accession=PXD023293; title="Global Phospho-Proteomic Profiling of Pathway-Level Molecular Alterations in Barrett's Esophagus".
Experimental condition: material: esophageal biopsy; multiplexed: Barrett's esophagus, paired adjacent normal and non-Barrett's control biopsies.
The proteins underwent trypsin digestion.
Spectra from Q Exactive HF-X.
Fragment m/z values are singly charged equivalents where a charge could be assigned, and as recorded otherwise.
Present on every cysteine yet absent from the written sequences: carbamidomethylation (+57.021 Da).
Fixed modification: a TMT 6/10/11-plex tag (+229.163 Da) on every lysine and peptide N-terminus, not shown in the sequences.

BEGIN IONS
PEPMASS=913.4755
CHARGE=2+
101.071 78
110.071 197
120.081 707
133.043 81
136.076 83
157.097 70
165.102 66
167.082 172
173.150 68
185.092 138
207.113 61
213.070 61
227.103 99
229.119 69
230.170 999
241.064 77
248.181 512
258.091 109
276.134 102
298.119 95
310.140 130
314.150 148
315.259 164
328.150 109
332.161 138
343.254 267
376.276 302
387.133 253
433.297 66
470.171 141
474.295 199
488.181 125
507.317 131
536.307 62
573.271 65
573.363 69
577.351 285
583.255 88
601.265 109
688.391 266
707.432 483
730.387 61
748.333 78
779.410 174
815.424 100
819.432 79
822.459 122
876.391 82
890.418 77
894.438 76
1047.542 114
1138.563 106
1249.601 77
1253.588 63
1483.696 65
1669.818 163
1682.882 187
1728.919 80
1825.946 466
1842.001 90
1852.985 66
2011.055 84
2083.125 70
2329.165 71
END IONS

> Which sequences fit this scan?
IMVDMLDSDGSGK
Assignment confidence: 0.99

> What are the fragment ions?
376.276,y1
433.297,y2
577.351,y4
779.410,y6
894.438,y7
1138.563,y9
1253.588,y10
1483.696,y12
343.254,b1
474.295,b2
573.363,b3
688.391,b4
819.432,b5
1047.542,b7
1249.601,b9
315.259,a1
1825.946,prec
230.170,intact tag